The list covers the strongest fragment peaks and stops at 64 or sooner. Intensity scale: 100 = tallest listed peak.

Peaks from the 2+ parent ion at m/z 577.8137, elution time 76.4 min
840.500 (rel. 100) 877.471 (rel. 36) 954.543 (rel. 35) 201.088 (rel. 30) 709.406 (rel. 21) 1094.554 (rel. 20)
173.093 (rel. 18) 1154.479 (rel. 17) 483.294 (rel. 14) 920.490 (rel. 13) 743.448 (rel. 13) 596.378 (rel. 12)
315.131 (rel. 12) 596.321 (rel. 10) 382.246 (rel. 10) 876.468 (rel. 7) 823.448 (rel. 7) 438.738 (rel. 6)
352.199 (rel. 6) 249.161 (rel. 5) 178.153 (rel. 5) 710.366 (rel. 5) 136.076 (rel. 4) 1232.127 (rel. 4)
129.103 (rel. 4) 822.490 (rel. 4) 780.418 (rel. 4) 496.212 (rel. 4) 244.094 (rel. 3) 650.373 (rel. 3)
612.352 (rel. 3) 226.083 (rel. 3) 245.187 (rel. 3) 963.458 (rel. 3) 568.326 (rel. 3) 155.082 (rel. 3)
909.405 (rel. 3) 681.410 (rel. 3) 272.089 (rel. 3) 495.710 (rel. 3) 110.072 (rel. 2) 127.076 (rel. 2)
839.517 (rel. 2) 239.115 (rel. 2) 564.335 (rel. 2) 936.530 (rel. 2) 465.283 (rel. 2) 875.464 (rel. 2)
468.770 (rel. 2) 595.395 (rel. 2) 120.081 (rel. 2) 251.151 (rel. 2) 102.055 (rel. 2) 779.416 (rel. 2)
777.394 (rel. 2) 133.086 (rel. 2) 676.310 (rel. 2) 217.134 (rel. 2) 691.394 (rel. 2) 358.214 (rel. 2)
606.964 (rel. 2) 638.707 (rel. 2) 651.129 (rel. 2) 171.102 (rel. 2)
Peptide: AENPFLTHLI, 0.99
PTMs: none; Error: -0.3 ppm; Bonds covered: 7 of 9; Protein's organism: Homo sapiens
Assignments: 102.06 -> immonium E; 110.07 -> immonium H; 120.08 -> immonium F; 173.09 -> a_2; 201.09 -> b_2; 226.08 -> int EN-H2O; 239.12 -> int TH; 244.09 -> int EN; 245.19 -> y_2; 251.15 -> int HL; 315.13 -> b_3; 352.20 -> int LTH; 358.21 -> int PFL; 382.25 -> y_3; 465.28 -> y_4-H2O; 468.77 -> y_8-H2O++; 483.29 -> y_4; 596.32 -> int PFLTH; 596.38 -> y_5; 709.41 -> int PFLTHL; 743.45 -> y_6; 822.49 -> y_7-H2O; 840.50 -> y_7; 936.53 -> y_8-H2O; 954.54 -> y_8

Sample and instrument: In terms of species, the sample is from Homo sapiens. Conditions of this sample: strain: HCT116; material: colon cancer cells. Was there a digestion step? No, the peptides were measured without protease treatment. Spectra from Orbitrap Fusion Lumos.